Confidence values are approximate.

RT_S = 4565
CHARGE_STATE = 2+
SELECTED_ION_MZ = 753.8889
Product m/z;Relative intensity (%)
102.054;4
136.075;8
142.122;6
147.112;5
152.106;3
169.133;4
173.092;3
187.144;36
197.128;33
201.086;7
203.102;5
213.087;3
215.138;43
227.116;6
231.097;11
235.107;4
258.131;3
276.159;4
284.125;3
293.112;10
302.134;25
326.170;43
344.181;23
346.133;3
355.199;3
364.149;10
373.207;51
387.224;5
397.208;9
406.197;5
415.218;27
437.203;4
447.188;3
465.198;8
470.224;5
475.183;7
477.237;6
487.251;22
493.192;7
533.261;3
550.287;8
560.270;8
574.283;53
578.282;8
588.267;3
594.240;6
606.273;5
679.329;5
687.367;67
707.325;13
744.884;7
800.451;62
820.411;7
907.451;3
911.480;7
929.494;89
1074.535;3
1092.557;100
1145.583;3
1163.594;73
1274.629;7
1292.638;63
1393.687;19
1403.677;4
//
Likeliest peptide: LTEAYEILSNPEK (confidence 0.99)
Modified residues: none
Molecular formula: C67H107N15O24
Cleavages seen: 11 of 12
Assignments:
- y1, 147.112
- y3, 373.207
- y4, 487.251
- y5, 574.283
- y6, 687.367
- y7, 800.451
- y8, 929.494
- y9, 1092.557
- y10, 1163.594
- y11, 1292.638
- y12, 1393.687
- b2, 215.138
- b3, 344.181
- b4, 415.218
- b5, 578.282
- b6, 707.325
- b7, 820.411
- y3-H2O, 355.199
- y4-NH3, 470.224
- y8-H2O, 911.480
- y10-H2O, 1145.583
- y11-H2O, 1274.629
- b2-H2O, 197.128
- b3-H2O, 326.170
- b4-H2O, 397.208
- b5-H2O, 560.270
- a2, 187.144
- a4, 387.224
- a5, 550.287
- a6, 679.329
- prec-H2O++, 744.884
- internal EA-CO, 173.092
- internal EA, 201.086
- internal TE-CO, 203.102
- internal TE-H2O, 213.087
- internal TE, 231.097
- internal AY, 235.107
- internal TEA-H2O, 284.125
- internal YE, 293.112
- internal TEA, 302.134
- internal EAY, 364.149
- internal YEI, 406.197
- internal TEAY, 465.198
- internal AYEI, 477.237
- internal EAYE, 493.192
- E immonium, 102.054
- Y immonium, 136.075

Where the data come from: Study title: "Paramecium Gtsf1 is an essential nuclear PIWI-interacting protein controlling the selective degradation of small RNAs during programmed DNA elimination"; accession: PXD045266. The sample was taken from Paramecium triaurelia. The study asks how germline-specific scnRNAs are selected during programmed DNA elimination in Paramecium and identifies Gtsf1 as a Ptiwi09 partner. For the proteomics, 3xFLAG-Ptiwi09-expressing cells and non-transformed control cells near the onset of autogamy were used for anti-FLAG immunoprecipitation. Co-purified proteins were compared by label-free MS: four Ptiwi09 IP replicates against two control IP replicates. Recorded for this sample: strain: 51; material: whole cells; time: about 1.5 h before onset of autogamy; extract: anti-FLAG immunoprecipitation. The enzyme used for digestion was trypsin. The measurements were made on LTQ Orbitrap Elite.